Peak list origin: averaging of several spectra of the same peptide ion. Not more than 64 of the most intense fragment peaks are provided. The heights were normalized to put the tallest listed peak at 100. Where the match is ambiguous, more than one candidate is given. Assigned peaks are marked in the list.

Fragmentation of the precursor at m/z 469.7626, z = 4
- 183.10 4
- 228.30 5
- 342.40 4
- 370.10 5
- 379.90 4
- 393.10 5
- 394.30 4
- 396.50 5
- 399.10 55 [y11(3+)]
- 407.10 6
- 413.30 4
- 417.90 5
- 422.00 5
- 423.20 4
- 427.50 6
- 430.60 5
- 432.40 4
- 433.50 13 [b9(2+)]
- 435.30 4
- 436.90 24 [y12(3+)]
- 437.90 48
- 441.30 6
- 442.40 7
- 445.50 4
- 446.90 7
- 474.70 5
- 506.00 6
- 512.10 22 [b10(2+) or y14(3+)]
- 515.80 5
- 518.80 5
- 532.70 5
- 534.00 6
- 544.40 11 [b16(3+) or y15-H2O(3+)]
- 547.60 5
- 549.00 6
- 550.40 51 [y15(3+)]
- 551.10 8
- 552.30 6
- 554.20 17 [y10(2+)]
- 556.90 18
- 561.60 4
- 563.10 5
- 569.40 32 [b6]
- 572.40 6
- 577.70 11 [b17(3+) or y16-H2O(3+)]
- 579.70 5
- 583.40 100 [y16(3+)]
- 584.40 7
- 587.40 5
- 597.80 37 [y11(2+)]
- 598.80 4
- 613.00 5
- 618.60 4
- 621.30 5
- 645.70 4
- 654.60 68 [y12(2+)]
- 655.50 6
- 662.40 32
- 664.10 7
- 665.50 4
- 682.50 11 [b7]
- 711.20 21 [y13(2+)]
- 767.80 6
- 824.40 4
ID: GAVDLILSPRPEHTGSVK, probability 99%
Modified residues: none; Chemical formula: C82H138N24O26; Theoretical neutral mass: 1875.0214 Da; Matched intensity: 58%; Cleavages seen: 7 of 17; Protein's organism: Schizosaccharomyces pombe

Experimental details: Sample from Schizosaccharomyces pombe. Spectra were acquired by CID fragmentation. Fragments were measured at unit resolution, so match them within 0.5 m/z.